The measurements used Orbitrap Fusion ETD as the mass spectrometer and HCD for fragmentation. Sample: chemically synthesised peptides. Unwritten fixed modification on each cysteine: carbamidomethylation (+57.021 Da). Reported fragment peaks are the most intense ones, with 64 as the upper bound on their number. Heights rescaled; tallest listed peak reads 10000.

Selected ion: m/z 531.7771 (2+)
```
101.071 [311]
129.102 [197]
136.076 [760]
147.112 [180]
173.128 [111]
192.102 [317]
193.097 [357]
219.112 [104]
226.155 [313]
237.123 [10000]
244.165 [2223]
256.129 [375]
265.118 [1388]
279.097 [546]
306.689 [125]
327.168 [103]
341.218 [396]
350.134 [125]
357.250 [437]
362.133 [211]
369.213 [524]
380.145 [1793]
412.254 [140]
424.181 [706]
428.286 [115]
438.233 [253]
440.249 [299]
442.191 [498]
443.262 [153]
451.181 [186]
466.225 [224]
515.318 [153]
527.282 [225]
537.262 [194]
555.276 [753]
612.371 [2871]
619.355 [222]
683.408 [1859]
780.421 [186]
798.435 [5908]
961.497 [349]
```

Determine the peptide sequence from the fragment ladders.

From precursor m/z 531.7771 and charge 2+, the neutral mass comes to 1061.540 Da.

Take water plus a proton (19.018) as the start and read the y series from the C-terminus:
y1 147.112: +128.094 = K
y2 244.165: +97.053 = P
y3 357.250: +113.085 = L/I
y4 428.286: +71.036 = A
y5 515.318: +87.032 = S
y6 612.371: +97.053 = P
y7 683.408: +71.037 = A
y8 798.435: +115.027 = D
y9 961.497: +163.062 = Y
From the last y ion to the intact peptide (MH+): 101.05 = T

Beginning at a proton (1.007), read the b ions from the N-terminus:
b2 265.118: +264.111 = tentatively T + Y, order unknown
b3 380.145: +115.027 = D
b4 451.181: +71.036 = A

The spectrum matches TYDAPSALPK, whose calculated mass is 1061.539 Da. The mass differences alone cannot distinguish L from I.

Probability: 99%
Fragment annotation:
ion	m/z
y1-H2O	129.10
Imm-Y	136.08
y1	147.11
y2-H2O	226.16
a2	237.12
y2	244.17
internal APS	256.13
b2	265.12
internal YD	279.10
y6++	306.69
internal APSA	327.17
internal YDA	350.13
y3	357.25
b3-H2O	362.13
internal PSAL	369.21
b3	380.15
y4	428.29
b4	451.18
y5	515.32
y6	612.37
y7	683.41
y8-H2O	780.42
y8	798.44
y9	961.50